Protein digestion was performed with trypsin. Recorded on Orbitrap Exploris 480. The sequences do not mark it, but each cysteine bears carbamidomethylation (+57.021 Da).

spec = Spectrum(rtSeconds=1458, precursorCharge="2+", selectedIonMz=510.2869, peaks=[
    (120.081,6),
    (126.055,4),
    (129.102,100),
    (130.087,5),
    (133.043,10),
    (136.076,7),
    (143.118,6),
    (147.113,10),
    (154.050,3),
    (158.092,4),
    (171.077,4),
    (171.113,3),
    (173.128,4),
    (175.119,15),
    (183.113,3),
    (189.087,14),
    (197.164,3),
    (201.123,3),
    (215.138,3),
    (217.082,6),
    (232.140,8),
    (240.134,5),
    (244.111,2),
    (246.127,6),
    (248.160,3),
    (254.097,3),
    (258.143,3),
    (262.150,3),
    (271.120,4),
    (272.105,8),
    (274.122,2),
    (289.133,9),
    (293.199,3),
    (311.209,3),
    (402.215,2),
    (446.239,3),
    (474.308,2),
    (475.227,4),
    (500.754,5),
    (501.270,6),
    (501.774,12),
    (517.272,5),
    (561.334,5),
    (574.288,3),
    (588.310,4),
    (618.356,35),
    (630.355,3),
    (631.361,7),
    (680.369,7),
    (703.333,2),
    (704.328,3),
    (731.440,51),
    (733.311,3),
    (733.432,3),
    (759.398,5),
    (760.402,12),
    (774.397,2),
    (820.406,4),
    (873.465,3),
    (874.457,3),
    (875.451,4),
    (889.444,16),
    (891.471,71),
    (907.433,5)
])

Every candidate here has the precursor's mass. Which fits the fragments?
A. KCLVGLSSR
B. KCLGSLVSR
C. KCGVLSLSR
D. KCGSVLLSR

Candidate B, KCLGSLVSR.

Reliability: almost certain
Peak identities: 175.119 -> y1, 262.150 -> y2, 474.308 -> y4, 561.334 -> y5, 618.356 -> y6, 731.440 -> y7, 891.471 -> y8, 446.239 -> y8++, 289.133 -> b2, 402.215 -> b3, 158.092 -> y1-NH3, 873.465 -> y8-H2O, 271.120 -> b2-H2O, 272.105 -> b2-NH3, 501.774 -> precursor-NH3++, 143.118 -> int LG-CO, 171.113 -> int LG, 173.128 -> int SL-CO, 183.113 -> int SL-H2O, 201.123 -> int SL, 240.134 -> int LGS-H2O, 246.127 -> int CL-CO, 258.143 -> int LGS, 274.122 -> int CL, 133.043 -> immonium C(cam)